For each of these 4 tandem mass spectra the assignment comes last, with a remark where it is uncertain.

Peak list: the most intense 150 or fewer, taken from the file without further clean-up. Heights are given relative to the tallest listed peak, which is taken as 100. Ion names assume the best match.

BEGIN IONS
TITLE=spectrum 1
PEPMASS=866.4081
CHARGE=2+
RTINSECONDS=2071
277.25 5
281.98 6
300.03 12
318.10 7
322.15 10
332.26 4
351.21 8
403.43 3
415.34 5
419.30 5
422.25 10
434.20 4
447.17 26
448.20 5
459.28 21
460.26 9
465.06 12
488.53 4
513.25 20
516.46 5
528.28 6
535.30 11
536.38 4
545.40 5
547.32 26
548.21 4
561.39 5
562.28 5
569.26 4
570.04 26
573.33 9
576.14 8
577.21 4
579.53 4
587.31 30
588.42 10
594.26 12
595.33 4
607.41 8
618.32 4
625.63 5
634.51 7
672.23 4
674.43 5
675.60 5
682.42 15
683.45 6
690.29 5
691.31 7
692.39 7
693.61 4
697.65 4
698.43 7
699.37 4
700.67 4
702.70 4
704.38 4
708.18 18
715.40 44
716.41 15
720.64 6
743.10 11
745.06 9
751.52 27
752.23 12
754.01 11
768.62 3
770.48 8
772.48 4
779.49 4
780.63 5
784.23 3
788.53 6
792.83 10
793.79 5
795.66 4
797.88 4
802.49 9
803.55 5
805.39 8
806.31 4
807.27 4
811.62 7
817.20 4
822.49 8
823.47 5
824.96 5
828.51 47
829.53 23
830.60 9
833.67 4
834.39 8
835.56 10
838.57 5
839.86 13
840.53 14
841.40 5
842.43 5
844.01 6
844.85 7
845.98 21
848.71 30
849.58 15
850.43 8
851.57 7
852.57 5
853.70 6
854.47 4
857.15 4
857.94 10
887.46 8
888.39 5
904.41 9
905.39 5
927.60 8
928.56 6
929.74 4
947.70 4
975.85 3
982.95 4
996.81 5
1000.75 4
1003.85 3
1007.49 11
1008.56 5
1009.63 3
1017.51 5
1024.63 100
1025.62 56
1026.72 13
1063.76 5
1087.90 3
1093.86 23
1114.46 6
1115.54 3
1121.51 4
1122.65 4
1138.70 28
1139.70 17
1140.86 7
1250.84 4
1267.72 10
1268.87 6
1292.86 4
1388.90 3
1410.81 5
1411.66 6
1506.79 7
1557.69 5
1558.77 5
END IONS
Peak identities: 322.15 (y2 +FR), 459.28 (y3 +H), 587.31 (y4 +Q), 715.40 (y5 +Q), 828.51 (y6 +L), 927.60 (y7 +V), 1024.63 (y8 +P), 1138.70 (y9 +N), 570.04 (y9^2), 1267.72 (y10 +E), 751.52 (y12^2 +SF), 318.10 (b3 +(fo)-SDS), 465.06 (b4 +F), 594.26 (b5 +E), 805.39 (b7 +NP), 904.41 (b8 +V), 1017.51 (b9 +L), 1410.81 (b12 +QQH), 1557.69 (b13 +F), 300.03 (b3-H2O), 447.17 (b4-H2O), 576.14 (b5-H2O), 690.29 (b6-H2O), 691.31 (b6-NH3), 887.46 (b8-NH3), 708.18 (b6 or y11^2), 460.26 (y3+i), 577.21 (b5-H2O+i), 588.42 (y4+i), 595.33 (b5+i), 716.41 (y5+i), 806.31 (b7+i), 829.53 (y6+i), 888.39 (b8-NH3+i), 905.39 (b8+i), 1025.62 (y8+i), 1139.70 (y9+i), 1268.87 (y10+i), 1558.77 (b13+i)
Putative peptide: (fo)-SDSFENPVLQQHFR
Conf.: leaning, 80%

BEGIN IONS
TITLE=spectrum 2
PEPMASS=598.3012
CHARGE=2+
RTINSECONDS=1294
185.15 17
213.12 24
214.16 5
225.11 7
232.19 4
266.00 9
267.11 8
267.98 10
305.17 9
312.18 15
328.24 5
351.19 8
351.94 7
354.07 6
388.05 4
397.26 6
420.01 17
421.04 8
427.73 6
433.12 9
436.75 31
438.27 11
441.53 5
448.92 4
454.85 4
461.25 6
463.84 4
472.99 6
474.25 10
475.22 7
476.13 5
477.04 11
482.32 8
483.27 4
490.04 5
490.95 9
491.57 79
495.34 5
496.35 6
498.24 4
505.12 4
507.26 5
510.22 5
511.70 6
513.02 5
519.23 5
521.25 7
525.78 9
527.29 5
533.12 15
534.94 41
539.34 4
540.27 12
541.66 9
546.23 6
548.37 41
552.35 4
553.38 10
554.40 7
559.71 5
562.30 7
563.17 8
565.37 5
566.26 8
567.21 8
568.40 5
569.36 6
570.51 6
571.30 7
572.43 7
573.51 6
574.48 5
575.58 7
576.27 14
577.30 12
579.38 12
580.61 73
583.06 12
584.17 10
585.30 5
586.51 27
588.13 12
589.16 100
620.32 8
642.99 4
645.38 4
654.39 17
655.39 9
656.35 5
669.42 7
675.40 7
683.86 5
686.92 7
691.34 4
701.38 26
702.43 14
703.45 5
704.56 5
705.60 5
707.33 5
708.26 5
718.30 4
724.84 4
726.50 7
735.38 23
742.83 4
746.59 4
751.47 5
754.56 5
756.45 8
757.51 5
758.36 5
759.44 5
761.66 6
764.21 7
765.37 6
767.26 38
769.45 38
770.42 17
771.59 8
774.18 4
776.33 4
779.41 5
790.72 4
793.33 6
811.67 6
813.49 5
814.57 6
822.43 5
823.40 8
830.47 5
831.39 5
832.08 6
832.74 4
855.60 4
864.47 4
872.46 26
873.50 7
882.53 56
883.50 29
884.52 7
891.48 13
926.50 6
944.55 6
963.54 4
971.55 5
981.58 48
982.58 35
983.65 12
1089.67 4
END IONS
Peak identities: 305.17 (y3 +ASK), 420.01 (y4 +D), 521.25 (y5 +T), 620.32 (y6 +V), 735.38 (y7 +D), 872.46 (y8 +H), 436.75 (y8^2), 971.55 (y9 +V), 534.94 (y10^2 +P), 225.11 (b2 +(fo)-VP), 461.25 (b4 +VH), 576.27 (b5 +D), 675.40 (b6 +V), 776.33 (b7 +T), 891.48 (b8 +D), 758.36 (b7-H2O), 944.55 (b9-H2O), 433.12 (a4), 589.16 (precursor-H2O^2)
Putative peptide: (fo)-VPVHDVTDASK
Conf.: leaning, 75%

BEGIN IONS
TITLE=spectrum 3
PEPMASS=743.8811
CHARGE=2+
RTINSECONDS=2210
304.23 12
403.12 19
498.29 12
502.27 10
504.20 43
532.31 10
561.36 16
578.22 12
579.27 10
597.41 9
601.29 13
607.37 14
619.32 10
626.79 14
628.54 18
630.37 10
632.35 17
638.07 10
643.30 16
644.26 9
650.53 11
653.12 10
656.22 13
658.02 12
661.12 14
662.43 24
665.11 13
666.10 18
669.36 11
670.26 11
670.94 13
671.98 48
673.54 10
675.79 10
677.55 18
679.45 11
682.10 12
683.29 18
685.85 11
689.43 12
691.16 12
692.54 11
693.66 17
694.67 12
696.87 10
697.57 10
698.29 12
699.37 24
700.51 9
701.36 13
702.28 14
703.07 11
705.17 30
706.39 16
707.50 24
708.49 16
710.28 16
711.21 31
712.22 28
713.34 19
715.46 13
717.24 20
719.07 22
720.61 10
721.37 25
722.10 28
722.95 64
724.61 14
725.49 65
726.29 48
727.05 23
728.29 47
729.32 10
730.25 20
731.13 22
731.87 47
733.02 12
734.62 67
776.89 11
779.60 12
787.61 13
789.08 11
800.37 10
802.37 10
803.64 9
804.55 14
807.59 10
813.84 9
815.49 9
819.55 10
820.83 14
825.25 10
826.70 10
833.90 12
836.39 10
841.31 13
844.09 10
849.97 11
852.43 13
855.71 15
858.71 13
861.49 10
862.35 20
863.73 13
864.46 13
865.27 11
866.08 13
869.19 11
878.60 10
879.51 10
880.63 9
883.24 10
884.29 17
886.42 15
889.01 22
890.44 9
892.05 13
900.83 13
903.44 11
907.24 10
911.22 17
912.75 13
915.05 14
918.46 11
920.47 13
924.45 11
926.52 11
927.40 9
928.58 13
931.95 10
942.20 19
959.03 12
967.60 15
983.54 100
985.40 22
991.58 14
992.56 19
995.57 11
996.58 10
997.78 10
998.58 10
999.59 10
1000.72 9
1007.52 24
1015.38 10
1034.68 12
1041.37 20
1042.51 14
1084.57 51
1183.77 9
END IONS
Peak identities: 502.27 (y5), 815.49 (y8 +DVV), 983.54 (y10 +PA), 1084.57 (y11 +T), 304.23 (b2 +(fo)-QF), 403.12 (b3 +V), 504.20 (b4 +T), 985.40 (b9), 601.29 (y6 or b5), 886.42 (y9 or b8), 734.62 (precursor-H2O^2)
Putative peptide: (fo)-QFVTPADVVSGNPK
Conf.: fairly confident, 90%
Mass error: +0.9 ppm
Share of listed intensity explained: 14%

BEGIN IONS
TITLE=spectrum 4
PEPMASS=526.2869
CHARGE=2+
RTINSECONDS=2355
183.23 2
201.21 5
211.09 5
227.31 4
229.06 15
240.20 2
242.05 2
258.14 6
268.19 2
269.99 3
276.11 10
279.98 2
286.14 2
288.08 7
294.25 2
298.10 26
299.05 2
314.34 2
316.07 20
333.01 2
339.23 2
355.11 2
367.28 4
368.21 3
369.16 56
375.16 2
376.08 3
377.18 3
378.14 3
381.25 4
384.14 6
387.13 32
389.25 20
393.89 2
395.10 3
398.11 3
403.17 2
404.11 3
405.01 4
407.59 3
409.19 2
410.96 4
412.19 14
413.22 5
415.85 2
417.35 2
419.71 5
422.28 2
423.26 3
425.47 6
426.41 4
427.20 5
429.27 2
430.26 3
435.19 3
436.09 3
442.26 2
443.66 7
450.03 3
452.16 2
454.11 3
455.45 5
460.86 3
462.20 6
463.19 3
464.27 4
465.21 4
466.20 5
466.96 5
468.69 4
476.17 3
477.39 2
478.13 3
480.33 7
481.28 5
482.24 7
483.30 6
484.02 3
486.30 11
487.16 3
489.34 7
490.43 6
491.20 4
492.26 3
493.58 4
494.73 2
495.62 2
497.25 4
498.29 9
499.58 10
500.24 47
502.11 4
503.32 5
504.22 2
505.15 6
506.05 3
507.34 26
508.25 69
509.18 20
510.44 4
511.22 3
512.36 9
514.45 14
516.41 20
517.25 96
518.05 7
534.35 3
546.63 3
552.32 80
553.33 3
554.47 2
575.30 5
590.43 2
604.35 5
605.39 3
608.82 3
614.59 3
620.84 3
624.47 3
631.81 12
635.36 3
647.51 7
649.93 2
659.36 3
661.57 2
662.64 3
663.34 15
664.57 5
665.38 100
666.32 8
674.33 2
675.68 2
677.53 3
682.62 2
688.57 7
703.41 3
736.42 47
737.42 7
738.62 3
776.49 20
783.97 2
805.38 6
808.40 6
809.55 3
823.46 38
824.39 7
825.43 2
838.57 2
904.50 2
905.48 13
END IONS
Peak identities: 276.11 (y2 +EK), 389.25 (y3 +L), 552.32 (y4 +Y), 665.38 (y5 +I), 736.42 (y6 +A), 823.46 (y7 +S), 412.19 (y7^2), 229.06 (b2 +(fo)-SL), 316.07 (b3 +S), 387.13 (b4 +A), 500.24 (b5 +I), 663.34 (b6 +Y), 776.49 (b7 +L), 905.48 (b8 +E), 211.09 (b2-H2O), 298.10 (b3-H2O), 482.24 (b5-H2O), 369.16 (b4-H2O or y6^2), 517.25 (precursor-H2O^2), 553.33 (y4+i), 666.32 (y5+i), 737.42 (y6+i), 824.39 (y7+i)
Putative peptide: (fo)-SLSAIYLEK
Conf.: fairly confident, 85%
Mass error: -0.5 ppm
Share of listed intensity explained: 53%
From protein: Plectin (PLEC, Q15149)
Organism: Homo sapiens

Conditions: This sample is of Homo sapiens origin. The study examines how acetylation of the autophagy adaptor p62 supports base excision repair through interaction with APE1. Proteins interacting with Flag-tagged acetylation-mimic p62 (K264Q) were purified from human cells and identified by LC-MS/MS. Sample conditions: material: cells; genotype: Flag-p62 K264Q (acetylation-mimic) expression; treatment: pull-down bait Flag-p62-K264Q; extract: Flag-M2 affinity purification. Proteins were subjected to digestion with trypsin. Measured on LTQ Orbitrap Elite (CID). MS2 resolution: low (0.5 m/z tolerance).